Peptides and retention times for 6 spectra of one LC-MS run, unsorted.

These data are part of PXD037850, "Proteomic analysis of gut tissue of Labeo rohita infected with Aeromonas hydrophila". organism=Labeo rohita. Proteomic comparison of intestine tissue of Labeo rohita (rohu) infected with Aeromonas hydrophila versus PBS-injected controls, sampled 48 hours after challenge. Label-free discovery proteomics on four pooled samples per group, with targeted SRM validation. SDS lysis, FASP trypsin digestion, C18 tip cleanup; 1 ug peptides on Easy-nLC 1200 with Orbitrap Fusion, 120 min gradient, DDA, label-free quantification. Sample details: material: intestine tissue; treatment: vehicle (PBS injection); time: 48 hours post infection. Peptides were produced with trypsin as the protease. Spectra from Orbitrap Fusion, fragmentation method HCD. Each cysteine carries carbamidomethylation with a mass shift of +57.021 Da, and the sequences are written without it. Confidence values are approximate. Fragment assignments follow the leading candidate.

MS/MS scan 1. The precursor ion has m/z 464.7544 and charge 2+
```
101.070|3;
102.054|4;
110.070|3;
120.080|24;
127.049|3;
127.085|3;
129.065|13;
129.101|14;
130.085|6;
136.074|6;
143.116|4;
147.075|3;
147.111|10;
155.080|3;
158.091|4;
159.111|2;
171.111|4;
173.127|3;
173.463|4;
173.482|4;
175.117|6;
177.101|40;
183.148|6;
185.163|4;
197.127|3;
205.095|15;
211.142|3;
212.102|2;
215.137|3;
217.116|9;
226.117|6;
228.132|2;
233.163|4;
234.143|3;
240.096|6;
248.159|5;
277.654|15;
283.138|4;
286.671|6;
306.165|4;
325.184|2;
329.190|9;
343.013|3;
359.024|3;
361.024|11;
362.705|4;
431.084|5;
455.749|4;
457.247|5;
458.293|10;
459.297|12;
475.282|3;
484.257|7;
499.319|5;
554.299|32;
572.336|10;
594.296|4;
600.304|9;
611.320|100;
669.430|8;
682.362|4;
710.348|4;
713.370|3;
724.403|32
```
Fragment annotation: 101.07: imm(Q); 120.08: imm(F); 127.09: int. GP-CO; 143.12: int. IG-CO; 155.08: int. GP; 158.09: y1-NH3; 171.11: int. IG; 175.12: y1; 177.10: a2; 205.10: b2; 226.12: int. PQ; 277.65: y5++; 283.14: int. GPQ; 306.17: y6++; 329.19: y3; 362.71: y7++; 457.25: y4; 554.30: y5; 594.30: y6-NH3; 600.30: b6; 611.32: y6; 724.40: y7
Hits:
1) GFIGPQGPR - 99%
Retention time: 41.8 min

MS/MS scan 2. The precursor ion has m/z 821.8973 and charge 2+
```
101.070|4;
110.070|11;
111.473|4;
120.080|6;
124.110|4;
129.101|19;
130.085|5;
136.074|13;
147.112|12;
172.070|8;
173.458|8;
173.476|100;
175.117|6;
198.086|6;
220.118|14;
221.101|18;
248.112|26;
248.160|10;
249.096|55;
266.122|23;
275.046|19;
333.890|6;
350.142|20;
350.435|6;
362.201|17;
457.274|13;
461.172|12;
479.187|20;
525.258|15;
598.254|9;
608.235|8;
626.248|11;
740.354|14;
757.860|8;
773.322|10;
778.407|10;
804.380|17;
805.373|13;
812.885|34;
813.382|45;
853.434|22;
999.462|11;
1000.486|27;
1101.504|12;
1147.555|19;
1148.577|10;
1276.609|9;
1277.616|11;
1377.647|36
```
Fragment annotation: 101.07: a1; 110.07: imm(H); 120.08: imm(F); 129.10: y1-H2O; 130.09: y1-NH3; 136.07: imm(Y); 147.11: y1; 248.11: b2-H2O; 248.16: y2; 249.10: b2-NH3; 266.12: b2; 350.14: b3-NH3; 362.20: y3; 479.19: b4-NH3; 525.26: y4; 626.25: b5-NH3; 740.35: y6; 757.86: y12++; 773.32: b6-NH3; 812.89: prec-H2O++; 813.38: prec-NH3++; 853.43: y7; 999.46: b8-H2O; 1101.50: b9-NH3; 1147.56: y9; 1276.61: y10; 1277.62: y10 13C; 1377.65: y11
Hits:
1) QHTEFFLNTYNTK - 99%
Retention time: 54.2 min

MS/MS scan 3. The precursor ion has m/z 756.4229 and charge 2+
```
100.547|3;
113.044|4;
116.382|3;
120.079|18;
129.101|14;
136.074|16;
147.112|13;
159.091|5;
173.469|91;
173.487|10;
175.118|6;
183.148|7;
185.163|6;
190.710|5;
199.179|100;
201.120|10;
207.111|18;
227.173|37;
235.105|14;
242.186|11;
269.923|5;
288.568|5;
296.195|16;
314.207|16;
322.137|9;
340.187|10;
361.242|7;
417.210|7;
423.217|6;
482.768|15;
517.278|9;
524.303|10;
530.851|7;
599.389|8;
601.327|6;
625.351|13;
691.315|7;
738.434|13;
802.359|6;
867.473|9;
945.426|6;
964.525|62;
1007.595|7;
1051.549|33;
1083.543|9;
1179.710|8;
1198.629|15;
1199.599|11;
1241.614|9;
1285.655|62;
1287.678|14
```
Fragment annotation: 120.08: imm(F); 129.10: y1-H2O; 136.07: imm(Y); 147.11: y1; 199.18: a2; 201.12: int. IS; 207.11: int. SF-CO; 227.17: b2; 235.11: int. SF; 242.19: y2-H2O; 296.20: b3-H2O; 314.21: b3; 322.14: int. SFS; 361.24: y3; 482.77: y8++; 517.28: y9-H2O++; 524.30: y4; 625.35: y5; 738.43: y6; 867.47: y7; 964.53: y8; 1051.55: y9; 1198.63: y10; 1285.66: y11
Hits:
1) LISFSPELTYTIK - 99%
Retention time: 84.0 min

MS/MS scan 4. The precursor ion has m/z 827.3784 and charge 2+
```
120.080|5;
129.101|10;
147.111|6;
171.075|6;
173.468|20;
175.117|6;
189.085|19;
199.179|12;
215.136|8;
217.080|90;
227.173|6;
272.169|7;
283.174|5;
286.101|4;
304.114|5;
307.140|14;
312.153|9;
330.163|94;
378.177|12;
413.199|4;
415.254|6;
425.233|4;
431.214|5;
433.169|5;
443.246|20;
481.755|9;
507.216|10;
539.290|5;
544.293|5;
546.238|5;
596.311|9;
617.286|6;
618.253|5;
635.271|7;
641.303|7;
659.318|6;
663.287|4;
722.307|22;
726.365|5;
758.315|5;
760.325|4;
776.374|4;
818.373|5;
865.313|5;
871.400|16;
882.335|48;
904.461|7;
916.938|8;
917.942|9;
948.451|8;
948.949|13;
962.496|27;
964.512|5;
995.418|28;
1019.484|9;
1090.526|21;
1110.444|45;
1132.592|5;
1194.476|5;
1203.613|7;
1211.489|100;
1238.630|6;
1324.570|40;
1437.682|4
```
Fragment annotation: 129.10: y1-H2O; 147.11: y1; 189.09: a2; 199.18: int. II-CO; 215.14: int. IT; 217.08: b2; 227.17: int. II; 307.14: y2; 312.15: b3-H2O; 330.16: b3; 378.18: y3; 415.25: a4; 425.23: b4-H2O; 443.25: b4; 507.22: y4; 544.29: b5; 618.25: y5-NH3; 635.27: y5; 641.30: b6-H2O; 659.32: b6; 722.31: y6; 865.31: y7-NH3; 882.34: y7; 995.42: y8; 1110.44: y9; 1211.49: y10; 1324.57: y11
Hits:
1) SEIITDICSQEACK - 99%
Retention time: 56.3 min

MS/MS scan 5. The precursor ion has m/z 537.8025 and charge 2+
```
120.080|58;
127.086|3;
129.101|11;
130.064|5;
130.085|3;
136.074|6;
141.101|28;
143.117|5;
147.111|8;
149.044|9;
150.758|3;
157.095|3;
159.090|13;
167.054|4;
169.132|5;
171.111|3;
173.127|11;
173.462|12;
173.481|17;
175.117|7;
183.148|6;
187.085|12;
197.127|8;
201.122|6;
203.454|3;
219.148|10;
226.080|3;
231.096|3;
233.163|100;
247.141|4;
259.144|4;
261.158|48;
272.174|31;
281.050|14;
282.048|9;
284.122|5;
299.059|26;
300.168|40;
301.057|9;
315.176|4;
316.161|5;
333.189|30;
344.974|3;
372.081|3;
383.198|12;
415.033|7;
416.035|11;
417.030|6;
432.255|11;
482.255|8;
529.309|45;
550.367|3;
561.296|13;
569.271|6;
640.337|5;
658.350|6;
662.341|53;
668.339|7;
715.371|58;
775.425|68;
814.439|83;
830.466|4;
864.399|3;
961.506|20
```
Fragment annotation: 120.08: imm(F); 129.10: y1-H2O; 130.09: y1-NH3; 147.11: y1; 157.10: int. VG; 159.09: imm(W); 169.13: int. PV-CO; 197.13: int. PV; 219.15: int. FV-CO; 233.16: a2; 247.14: int. FV; 261.16: b2; 284.12: int. GEP; 316.16: y2-NH3; 333.19: y2; 432.26: y3; 529.31: y4; 640.34: y5-H2O; 658.35: y5; 715.37: y6; 814.44: y7; 961.51: y8
Hits:
1) LFVGEPVWK - 99%
Retention time: 71.1 min

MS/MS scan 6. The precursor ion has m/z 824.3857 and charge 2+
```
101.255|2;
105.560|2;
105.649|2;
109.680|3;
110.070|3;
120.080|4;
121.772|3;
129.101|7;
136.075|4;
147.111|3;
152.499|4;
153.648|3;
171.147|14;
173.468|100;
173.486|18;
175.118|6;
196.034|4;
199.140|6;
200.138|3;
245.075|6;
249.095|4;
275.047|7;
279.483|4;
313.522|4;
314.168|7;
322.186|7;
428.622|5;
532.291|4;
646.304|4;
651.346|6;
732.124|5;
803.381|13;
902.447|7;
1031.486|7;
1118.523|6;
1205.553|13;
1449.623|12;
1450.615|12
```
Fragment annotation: 171.15: a2; 175.12: y1; 199.14: b2; 314.17: b3; 803.38: y6; 902.45: y7; 1031.49: y8; 1118.52: y9; 1205.55: y10; 1449.62: y12; 1450.62: y12 13C
Hits:
1) VVDESSEVEQIEER - 99%
Retention time: 54.3 min